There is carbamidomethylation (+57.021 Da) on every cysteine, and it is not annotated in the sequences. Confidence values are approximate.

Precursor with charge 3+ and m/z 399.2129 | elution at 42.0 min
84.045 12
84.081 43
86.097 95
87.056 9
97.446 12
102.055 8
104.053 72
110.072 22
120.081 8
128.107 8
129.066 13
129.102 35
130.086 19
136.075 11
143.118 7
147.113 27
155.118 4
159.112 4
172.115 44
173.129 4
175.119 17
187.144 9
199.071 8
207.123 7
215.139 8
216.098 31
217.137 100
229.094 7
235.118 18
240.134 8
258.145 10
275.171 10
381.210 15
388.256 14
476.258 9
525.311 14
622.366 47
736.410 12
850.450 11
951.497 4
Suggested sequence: MITNNPHLQK
Match confidence: near certain, 99%
Could also be: nothing close
Formula: C51H86N16O15S
Calculated mass: 1194.6179 Da
Intensity explained: 79%
Bonds covered: 8 of 9
Matched peaks:
m/z 84.045: imm Q-NH3
m/z 84.081: imm K-NH3
m/z 86.097: imm L/I
m/z 87.056: imm N
m/z 104.053: imm M
m/z 110.072: imm H
m/z 129.102: y1-H2O
m/z 130.086: y1-NH3
m/z 147.113: y1
m/z 187.144: IT-CO internal
m/z 207.123: PH-CO internal
m/z 215.139: IT internal
m/z 216.098: TN internal
m/z 217.137: a2
m/z 229.094: NN internal
m/z 235.118: PH internal
m/z 258.145: y2-NH3
m/z 275.171: y2
m/z 388.256: y3
m/z 476.258: y8++
m/z 525.311: y4
m/z 622.366: y5
m/z 736.410: y6
m/z 850.450: y7
m/z 951.497: y8

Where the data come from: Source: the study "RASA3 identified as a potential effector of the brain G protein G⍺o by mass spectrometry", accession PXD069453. This sample is of Mus musculus origin. Sample conditions: material: whole brain lysate immunoprecipitate; treatment: anti-Gαo IP, GTPγS; dose: 100 µM nucleotide; extract: gel plug in-gel tryptic digest. Cleavage enzyme: trypsin. The spectra come from Q Exactive Plus, and fragmentation was by HCD.